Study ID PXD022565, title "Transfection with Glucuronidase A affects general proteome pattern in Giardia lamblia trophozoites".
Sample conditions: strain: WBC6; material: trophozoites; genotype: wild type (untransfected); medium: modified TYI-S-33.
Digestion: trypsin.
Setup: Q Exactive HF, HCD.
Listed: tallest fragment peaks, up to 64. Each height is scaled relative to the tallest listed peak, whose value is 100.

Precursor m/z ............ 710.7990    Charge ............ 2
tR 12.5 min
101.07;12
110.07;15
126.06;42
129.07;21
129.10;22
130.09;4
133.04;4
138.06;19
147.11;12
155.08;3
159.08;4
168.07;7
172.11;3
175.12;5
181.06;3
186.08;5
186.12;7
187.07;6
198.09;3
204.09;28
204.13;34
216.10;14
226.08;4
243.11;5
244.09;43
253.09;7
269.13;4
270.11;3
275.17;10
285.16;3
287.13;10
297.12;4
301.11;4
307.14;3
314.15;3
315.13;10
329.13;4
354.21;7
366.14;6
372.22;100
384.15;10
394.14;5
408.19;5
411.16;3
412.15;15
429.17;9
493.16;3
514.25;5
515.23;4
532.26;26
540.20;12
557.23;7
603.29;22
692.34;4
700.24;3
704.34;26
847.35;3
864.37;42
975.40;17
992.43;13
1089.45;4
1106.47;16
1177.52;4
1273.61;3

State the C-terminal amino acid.
K (lysine).

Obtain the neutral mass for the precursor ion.
It is 1419.583 Da, since (m/z − 1.00728) × 2 gives that value.

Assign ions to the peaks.
| m/z | ion |
|---|---|
| 147.11 | y1+ +K |
| 204.13 | y2+ +G |
| 275.17 | y3+ +A |
| 372.22 | y4+ +P |
| 532.26 | y5+ +C(+57.02) |
| 603.29 | y6+ +A |
| 704.34 | y7+ +T |
| 864.37 | y8+ +C(+57.02) |
| 992.43 | y9+ +Q |
| 1106.47 | y10+ +N |
| 129.07 | b2+ +GA |
| 244.09 | b3+ +D |
| 315.13 | b4+ +A |
| 429.17 | b5+ +N |
| 557.23 | b6+ +Q |
| 129.10 | y1-H2O+ |
| 130.09 | y1-NH3+ |
| 186.12 | y2-H2O+ |
| 354.21 | y4-H2O+ |
| 515.23 | y5-NH3+ |
| 847.35 | y8-NH3+ |
| 975.40 | y9-NH3+ |
| 1089.45 | y10-NH3+ |
| 226.08 | b3-H2O+ |
| 297.12 | b4-H2O+ |
| 411.16 | b5-H2O+ |
| 412.15 | b5-NH3+ |
| 540.20 | b6-NH3+ |
| 700.24 | b7-NH3+ |
| 101.07 | a2+ |
| 216.10 | a3+ |
| 287.13 | a4+ |
| 159.08 | int. AD-CO |
| 187.07 | int. AD |
| 243.11 | int. NQ |
| 301.11 | int. DAN |
| 314.15 | int. ANQ |
| 329.13 | int. AC(+57.02)P |
| 493.16 | int. C(+57.02)TAC(+57.02) |
| 133.04 | C(cam) immonium |

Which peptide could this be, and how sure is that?
GADANQC(+57.02)TAC(+57.02)PAGK (high, 99%)